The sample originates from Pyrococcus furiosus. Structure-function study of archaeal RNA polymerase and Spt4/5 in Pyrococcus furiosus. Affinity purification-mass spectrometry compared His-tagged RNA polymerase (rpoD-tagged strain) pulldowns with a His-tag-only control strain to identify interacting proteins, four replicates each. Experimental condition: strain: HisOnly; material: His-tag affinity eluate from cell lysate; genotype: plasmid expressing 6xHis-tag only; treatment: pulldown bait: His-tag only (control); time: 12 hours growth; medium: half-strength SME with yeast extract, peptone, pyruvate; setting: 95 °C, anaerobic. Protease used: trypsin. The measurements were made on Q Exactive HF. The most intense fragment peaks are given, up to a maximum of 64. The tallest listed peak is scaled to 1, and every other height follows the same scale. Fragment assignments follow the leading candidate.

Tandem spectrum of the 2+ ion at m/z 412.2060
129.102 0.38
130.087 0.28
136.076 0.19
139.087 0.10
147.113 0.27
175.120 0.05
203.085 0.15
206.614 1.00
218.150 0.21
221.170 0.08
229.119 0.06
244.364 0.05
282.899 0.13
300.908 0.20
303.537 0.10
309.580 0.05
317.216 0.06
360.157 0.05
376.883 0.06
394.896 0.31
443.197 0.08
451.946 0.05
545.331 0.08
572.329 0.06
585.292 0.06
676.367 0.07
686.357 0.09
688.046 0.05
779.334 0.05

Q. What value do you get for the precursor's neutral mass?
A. First m/z − 1.00728, then × 2: 822.397 Da.

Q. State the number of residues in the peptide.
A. Number of residues: 7.

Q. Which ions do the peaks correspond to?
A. y1 = 147.113, y2 = 218.150, y3 = 317.216, y5 = 545.331, y6 = 676.367, y1-H2O = 129.102, y1-NH3 = 130.087, b4-CH4SO = 443.197, internal MVE = 360.157

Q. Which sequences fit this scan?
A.
  M(ox)MVEVAK	0.95